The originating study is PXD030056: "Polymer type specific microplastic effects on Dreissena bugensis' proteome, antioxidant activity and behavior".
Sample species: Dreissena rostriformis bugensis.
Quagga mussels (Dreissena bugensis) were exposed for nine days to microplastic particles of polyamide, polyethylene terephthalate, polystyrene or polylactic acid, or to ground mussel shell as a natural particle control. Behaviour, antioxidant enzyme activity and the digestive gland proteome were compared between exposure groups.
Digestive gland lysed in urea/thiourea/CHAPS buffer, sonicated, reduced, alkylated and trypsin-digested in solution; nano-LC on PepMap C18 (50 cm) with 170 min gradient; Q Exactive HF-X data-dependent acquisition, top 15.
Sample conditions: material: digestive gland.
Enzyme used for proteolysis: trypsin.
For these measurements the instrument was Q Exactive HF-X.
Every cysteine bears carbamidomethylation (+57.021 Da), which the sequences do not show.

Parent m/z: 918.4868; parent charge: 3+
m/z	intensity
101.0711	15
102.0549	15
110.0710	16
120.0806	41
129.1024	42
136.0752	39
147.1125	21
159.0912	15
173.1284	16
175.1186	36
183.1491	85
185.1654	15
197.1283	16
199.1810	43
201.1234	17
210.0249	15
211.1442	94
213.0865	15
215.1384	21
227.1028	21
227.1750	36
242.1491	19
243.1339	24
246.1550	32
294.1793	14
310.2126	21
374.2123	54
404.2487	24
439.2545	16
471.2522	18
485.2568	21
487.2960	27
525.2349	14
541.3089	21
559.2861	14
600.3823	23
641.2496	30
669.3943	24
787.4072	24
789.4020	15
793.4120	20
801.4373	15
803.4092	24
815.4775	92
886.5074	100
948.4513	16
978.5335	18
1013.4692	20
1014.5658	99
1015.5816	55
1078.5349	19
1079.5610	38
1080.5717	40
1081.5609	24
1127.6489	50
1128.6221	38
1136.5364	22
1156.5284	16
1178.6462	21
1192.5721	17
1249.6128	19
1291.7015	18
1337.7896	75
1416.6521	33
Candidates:
- DNKLQESGAGSSLEPIIQASQLLQAR - highly likely, 90%
PTMs: none
Molecular formula: C116H197N35O42
Monoisotopic mass: 2752.4355 Da
Precursor mass error: +1.1 ppm
Matched intensity: 36%
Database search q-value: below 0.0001
Protein match: Dilute domain-containing protein (DPMN_039123, A0A9D4MFZ1)
Residues: 7-32
Order taken from the database: D1-L4, Q5-E14, P15-I16, S20-Q21
Fragment annotation: y1 (175.1186), y2 (246.1550), y3 (374.2123), y4 (487.2960), y5 (600.3823), y7 (815.4775), y8 (886.5074), y9 (1014.5658), y10 (1127.6489), y12 (1337.7896), y12++ (669.3943), b4 (471.2522), b14 (1416.6521), b12-H2O (1156.5284), imm Q (101.0711), imm E (102.0549)